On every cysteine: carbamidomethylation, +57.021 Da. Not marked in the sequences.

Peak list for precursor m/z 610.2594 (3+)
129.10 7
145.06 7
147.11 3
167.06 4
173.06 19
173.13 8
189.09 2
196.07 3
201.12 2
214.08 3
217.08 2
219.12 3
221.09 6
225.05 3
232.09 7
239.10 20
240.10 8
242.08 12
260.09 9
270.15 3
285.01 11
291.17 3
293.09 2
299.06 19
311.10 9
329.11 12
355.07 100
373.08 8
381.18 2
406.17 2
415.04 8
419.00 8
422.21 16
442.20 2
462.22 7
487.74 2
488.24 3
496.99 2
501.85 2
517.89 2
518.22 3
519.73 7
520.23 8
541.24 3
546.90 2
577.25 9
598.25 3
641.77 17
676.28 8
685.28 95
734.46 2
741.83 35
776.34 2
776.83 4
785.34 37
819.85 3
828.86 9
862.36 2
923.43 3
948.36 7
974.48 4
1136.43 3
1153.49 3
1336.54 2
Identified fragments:
147.11 y1
291.17 y3
422.21 y4
923.43 y8
462.22 y8^2
519.73 y9^2
1153.49 y10
577.25 y10^2
641.77 y11^2
685.28 y12^2
741.83 y13^2
785.34 y14^2
828.86 y15^2
173.06 b2
260.09 b3
676.28 b7
1136.43 b11
129.10 y1-H2O
776.34 y14-H2O^2
776.83 y14-NH3^2
819.85 y15-H2O^2
242.08 b3-H2O
329.11 b4-H2O
442.20 b5-H2O
145.06 a2
232.09 a3
173.13 int. SL-CO
189.09 int. SE-CO
201.12 int. SL
217.08 int. SE
520.23 y9^2 13C
Top hit: N[+0.9840]GSSLSEDDTERDMGSK (confident, 99%)
Calculated monoisotopic mass: 1827.7429 Da
Precursor mass error: +7.4 ppm
Explained intensity: 58%
Backbone bonds with an ion: 12 of 16
Residues whose order the peaks leave open: N1-G2, T10-E11, R12-D13, G15-S16

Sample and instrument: Sample origin: Homo sapiens. The method of fragmentation was HCD.